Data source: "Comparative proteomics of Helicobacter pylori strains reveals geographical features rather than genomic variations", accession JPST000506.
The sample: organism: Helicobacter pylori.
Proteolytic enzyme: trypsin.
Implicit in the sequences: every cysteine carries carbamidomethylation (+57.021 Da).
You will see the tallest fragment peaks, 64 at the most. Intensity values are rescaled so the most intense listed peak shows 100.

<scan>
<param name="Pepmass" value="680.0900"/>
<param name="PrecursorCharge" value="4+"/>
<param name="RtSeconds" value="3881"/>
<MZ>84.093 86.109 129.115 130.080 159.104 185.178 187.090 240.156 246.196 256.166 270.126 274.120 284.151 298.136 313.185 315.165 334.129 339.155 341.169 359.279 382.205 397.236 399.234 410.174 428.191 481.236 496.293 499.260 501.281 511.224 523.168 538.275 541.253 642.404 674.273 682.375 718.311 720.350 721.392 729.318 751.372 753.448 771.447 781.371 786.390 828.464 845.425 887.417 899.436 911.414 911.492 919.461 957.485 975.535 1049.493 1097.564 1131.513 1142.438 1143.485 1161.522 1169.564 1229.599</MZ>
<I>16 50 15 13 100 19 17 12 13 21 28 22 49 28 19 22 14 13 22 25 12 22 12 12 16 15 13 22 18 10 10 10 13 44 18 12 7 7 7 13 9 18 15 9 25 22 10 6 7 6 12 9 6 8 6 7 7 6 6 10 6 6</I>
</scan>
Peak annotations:
- y3, 359.279
- y5, 642.404
- y7, 828.464
- y8, 975.535
- y12²⁺, 751.372
- b8, 771.447
- b9, 957.485
- y5-NH3²⁺, 313.185
- y6-H2O, 753.448
Candidates, best first:
1. IVSADATIWQMPGWWM(+15.99)GEPWIVK: fairly high
Calculated mass: 2716.3182 Da | Matched intensity: 16% | Backbone bonds with an ion: 7 of 22 | Precursor neutral mass: 2716.331 Da | Residues whose order the peaks leave open: I1-I8, Q10-M11, P12-W15, G17-E18, P19-W20, I21-K23